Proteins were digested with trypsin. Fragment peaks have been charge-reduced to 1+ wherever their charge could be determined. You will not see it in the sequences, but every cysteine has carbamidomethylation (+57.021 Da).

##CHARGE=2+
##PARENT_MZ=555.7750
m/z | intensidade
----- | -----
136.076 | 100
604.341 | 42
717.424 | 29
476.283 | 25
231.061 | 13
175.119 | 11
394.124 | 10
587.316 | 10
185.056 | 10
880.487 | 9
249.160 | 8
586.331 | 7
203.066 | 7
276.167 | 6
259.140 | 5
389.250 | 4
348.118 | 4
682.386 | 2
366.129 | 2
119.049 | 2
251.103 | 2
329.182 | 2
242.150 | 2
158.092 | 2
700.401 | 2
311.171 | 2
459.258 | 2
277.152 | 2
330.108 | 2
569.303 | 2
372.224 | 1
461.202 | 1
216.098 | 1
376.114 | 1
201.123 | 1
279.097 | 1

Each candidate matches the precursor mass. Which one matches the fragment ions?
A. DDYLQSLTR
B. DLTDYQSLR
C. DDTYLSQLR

A, sequence DDYLQSLTR. The counts of b and y ions that match are 9 for A, 1 for B and 3 for C.

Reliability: confident, 99%
Fragment ions:
136.076,immonium Y
604.341,y5
717.424,y6
476.283,y4
231.061,b2
175.119,y1
394.124,b3
587.316,y5-NH3
880.487,y7
586.331,y5-H2O
203.066,a2
276.167,y2
259.140,y2-NH3
389.250,y3
366.129,a3
251.103,int(DY-CO)
329.182,int(LQS)
242.150,int(LQ)
158.092,y1-NH3
700.401,y6-NH3
311.171,int(LQS-H2O)
459.258,y4-NH3
372.224,y3-NH3
216.098,int(QS)
376.114,b3-H2O
201.123,int(SL)
279.097,int(DY)